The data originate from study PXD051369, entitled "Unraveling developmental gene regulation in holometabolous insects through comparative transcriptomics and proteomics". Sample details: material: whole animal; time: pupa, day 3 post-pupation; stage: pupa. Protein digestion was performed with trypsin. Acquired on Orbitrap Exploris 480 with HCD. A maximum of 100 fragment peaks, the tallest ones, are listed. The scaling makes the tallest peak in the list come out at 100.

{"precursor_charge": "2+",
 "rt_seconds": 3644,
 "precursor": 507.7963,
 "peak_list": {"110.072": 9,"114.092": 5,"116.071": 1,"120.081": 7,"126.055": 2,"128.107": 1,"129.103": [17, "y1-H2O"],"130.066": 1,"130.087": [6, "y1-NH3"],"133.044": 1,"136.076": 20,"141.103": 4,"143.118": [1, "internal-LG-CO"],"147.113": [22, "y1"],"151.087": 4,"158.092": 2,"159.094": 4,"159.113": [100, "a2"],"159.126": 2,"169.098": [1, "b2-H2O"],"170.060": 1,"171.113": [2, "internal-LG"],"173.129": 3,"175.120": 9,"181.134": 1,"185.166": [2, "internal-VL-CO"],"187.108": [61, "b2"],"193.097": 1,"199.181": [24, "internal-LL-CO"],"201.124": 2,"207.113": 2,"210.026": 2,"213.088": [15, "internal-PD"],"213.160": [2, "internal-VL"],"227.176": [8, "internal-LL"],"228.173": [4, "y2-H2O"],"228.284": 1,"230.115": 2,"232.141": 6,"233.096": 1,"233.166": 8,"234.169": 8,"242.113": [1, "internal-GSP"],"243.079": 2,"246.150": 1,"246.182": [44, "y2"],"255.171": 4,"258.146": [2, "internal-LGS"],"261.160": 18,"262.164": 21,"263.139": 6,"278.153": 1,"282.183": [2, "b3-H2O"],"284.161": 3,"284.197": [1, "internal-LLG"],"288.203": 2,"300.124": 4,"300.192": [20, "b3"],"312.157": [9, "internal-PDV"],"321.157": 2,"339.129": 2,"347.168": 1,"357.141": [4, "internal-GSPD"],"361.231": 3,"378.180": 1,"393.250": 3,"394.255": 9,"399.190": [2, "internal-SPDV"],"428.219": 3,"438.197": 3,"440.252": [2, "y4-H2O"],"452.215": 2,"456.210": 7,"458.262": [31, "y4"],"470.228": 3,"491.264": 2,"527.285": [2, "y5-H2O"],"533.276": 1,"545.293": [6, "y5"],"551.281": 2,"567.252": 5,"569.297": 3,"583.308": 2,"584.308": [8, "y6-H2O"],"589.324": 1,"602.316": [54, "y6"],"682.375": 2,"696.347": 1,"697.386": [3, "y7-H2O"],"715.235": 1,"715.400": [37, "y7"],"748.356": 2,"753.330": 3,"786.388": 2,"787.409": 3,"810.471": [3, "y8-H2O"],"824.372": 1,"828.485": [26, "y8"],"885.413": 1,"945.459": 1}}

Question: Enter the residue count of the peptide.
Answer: Number of residues: 10.

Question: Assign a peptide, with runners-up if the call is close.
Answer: SVLLGSPDVK
How sure: 99%

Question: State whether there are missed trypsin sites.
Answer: No, none.